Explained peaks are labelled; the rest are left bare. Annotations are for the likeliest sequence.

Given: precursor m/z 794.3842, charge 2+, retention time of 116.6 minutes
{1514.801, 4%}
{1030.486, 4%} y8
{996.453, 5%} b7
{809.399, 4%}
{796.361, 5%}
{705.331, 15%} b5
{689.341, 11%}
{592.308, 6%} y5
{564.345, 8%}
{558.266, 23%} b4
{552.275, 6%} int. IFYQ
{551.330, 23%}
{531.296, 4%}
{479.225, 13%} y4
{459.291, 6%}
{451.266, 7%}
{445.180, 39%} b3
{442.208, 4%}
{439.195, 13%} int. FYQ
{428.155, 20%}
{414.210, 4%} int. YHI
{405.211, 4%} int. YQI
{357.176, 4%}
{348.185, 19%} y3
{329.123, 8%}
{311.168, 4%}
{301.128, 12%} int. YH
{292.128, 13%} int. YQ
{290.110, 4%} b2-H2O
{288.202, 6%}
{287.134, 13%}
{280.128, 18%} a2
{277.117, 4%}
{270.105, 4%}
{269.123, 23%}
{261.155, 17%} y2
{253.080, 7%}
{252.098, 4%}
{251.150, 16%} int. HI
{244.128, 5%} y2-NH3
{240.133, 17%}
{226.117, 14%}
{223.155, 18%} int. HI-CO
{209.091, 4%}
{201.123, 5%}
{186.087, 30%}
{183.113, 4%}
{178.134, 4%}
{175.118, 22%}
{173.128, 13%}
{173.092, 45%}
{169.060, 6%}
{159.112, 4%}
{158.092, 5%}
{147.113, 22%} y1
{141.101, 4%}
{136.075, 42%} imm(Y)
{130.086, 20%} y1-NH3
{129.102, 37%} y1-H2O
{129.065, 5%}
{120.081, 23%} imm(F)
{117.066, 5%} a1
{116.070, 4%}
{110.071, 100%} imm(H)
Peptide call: [Carbamidomethyl]-SYHIFYQIMSNK
P(correct): 70%

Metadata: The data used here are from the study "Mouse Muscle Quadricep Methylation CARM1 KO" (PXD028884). Species: Mus musculus. The digest was prepared with trypsin. How were the spectra acquired? On Q Exactive HF, using HCD.